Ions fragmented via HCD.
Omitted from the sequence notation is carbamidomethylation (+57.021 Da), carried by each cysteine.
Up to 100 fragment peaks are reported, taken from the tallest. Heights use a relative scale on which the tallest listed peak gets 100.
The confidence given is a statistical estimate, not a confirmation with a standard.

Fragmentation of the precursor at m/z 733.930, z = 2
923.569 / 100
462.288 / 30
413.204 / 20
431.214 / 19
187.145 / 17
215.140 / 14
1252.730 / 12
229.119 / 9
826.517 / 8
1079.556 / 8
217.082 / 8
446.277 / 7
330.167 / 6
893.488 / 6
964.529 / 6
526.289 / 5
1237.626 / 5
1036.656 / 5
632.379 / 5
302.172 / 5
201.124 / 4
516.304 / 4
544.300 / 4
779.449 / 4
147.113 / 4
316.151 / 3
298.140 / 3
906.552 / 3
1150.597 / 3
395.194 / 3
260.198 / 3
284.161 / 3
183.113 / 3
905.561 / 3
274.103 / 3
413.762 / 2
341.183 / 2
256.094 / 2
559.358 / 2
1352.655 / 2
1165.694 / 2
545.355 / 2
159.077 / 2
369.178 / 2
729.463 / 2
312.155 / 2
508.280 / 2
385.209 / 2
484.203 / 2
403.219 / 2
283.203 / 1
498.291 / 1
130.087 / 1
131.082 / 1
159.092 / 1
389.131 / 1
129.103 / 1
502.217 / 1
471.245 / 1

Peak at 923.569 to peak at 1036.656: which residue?
That is a gap of 113.087, so it matches leucine or isoleucine (L/I) (residue mass 113.084).

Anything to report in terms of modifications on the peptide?
No.

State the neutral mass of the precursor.
Evaluating 2 × (m/z − 1.00728) gives 1465.845 Da.

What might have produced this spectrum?
TISEIPPGIGLLTR
Certainty: 99%

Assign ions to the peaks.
{"559.358": "y5", "729.463": "y7", "826.517": "y8", "413.762": "y8(2+)", "923.569": "y9", "462.288": "y9(2+)", "1036.656": "y10", "1165.694": "y11", "1252.730": "y12", "215.140": "b2", "302.172": "b3", "431.214": "b4", "544.300": "b5", "905.561": "y9-18", "906.552": "y9-17", "284.161": "b3-18", "413.204": "b4-18", "526.289": "b5-18", "187.145": "a2", "403.219": "a4", "516.304": "a5", "183.113": "int(IS-18)", "201.124": "int(IS)", "217.082": "int(SE)", "312.155": "int(ISE-18)", "330.167": "int(ISE)"}

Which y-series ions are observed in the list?
y5, y7, y8, y9, y10, y11 and y12.